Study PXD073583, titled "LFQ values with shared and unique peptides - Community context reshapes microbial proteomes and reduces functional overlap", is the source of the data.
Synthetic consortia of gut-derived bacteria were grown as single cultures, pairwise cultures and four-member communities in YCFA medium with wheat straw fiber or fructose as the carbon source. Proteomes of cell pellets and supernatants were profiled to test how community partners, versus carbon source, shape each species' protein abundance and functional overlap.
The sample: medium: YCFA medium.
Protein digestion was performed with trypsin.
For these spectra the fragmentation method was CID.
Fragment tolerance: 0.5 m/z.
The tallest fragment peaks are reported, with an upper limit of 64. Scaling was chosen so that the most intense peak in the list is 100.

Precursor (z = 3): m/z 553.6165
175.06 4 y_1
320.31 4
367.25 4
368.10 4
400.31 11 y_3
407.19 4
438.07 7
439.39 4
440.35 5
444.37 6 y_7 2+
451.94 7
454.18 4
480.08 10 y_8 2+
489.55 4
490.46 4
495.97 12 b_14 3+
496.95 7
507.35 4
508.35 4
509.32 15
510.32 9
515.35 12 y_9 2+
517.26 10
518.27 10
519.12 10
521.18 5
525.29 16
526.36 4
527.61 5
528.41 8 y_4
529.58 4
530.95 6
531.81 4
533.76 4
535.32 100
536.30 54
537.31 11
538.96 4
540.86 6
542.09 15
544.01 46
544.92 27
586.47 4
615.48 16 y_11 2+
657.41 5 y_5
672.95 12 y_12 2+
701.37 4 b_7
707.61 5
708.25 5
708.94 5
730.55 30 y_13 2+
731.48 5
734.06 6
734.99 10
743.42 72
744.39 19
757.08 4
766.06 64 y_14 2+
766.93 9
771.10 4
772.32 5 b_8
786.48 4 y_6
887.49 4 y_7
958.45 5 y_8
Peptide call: KADDAEAATEEKPKR, 99%
PTMs: none
Molecular formula: C68H115N21O27
Share of listed intensity explained: 27%
Bond coverage: 12 of 14
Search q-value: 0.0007
Measured neutral mass: 1657.828 Da
Order not fixed by the main ion series: A5-E6, P13-K14